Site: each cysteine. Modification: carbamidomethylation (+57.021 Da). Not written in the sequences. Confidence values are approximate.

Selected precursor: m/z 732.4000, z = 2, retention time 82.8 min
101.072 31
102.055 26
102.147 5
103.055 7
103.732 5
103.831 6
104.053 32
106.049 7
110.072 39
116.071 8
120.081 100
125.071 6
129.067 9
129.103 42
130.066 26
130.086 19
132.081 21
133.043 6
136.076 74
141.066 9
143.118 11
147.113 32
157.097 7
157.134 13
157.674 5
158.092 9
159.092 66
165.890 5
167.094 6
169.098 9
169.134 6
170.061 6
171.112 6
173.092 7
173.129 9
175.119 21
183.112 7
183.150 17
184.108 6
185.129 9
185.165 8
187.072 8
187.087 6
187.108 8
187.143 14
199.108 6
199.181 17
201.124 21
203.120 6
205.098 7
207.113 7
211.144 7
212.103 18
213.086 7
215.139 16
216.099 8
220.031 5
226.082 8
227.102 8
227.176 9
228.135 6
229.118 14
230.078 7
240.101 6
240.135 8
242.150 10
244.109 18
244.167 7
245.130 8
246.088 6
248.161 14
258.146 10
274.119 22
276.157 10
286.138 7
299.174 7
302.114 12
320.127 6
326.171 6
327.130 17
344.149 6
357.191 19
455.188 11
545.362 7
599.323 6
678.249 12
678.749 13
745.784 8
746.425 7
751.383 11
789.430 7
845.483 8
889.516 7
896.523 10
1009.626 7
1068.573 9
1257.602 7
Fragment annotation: [(101.072, "Q immonium"), (120.081, "F immonium"), (129.103, "y(1)-H2O"), (130.086, "y(1)-NH3"), (147.113, "y(1)"), (184.108, "a(2)"), (212.103, "b(2)"), (248.161, "y(2)"), (327.130, "b(3)"), (455.188, "b(4)"), (545.362, "y(5)"), (896.523, "y(8)")]
Likeliest peptide: PNDQLFGFLAITK
Confidence in the match: strong
Modifications: none
Chemical formula: C69H106N16O19
Error: +2.3 ppm
Matched intensity: 24%
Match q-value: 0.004
Measured neutral mass: 1462.785 Da
Termini: one end was not made by the enzyme
Residues the ladder does not order: P1-N2, F6-F8, L9-I11

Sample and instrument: Peptides were produced with trypsin as the protease. Fragmentation method: HCD.